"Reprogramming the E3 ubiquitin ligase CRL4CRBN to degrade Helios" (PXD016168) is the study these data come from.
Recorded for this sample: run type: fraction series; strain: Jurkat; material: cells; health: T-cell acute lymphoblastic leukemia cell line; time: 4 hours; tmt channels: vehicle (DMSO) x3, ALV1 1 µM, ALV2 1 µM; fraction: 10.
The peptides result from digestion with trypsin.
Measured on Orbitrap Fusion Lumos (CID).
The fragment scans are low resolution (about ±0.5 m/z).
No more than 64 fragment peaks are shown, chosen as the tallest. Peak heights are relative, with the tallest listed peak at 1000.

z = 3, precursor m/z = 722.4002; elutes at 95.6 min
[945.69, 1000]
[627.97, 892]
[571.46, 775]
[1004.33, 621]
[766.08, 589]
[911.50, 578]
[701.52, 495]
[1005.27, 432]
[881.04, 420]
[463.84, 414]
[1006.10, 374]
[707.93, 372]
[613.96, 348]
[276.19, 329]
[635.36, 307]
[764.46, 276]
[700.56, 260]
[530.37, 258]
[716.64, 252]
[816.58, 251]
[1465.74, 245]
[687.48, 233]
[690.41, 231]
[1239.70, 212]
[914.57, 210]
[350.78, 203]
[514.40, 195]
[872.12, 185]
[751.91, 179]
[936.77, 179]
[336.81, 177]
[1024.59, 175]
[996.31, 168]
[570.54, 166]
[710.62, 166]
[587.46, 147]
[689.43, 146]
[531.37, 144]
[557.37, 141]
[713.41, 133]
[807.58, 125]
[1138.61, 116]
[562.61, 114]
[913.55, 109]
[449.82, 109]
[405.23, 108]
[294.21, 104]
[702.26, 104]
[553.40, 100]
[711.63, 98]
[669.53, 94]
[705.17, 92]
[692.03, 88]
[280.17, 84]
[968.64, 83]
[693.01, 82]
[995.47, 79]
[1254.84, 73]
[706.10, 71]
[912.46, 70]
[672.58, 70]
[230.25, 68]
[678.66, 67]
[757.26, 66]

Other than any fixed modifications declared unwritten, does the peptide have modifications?
Yes. Mods: a TMT 6/10/11-plex tag on the N-terminus and a TMT 6/10/11-plex tag on K1.

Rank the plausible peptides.
(tmt)-K(tmt)LPETNLFETEETR
Estimated confidence: confident, 99%

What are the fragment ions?
276.19 -> y2 | 405.23 -> y3 | 635.36 -> y5 | 764.46 -> y6 | 911.50 -> y7 | 1024.59 -> y8 | 1138.61 -> y9 | 1239.70 -> y10 | 1465.74 -> y12 | 587.46 -> b1 | 294.21 -> b1++ | 700.56 -> b2 | 350.78 -> b2++ | 463.84 -> b4++ | 514.40 -> b5++ | 571.46 -> b6++ | 1254.84 -> b7 | 627.97 -> b7++ | 701.52 -> b8++ | 766.08 -> b9++ | 816.58 -> b10++ | 881.04 -> b11++ | 945.69 -> b12++ | 996.31 -> b13++ | 757.26 -> b9-H2O++ | 807.58 -> b10-H2O++ | 872.12 -> b11-H2O++ | 936.77 -> b12-H2O++ | 672.58 -> a2 | 716.64 -> precursor-H2O+++ | 912.46 -> y7 isotope

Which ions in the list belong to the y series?
y2, y3, y5, y6, y7, y8, y9, y10 and y12.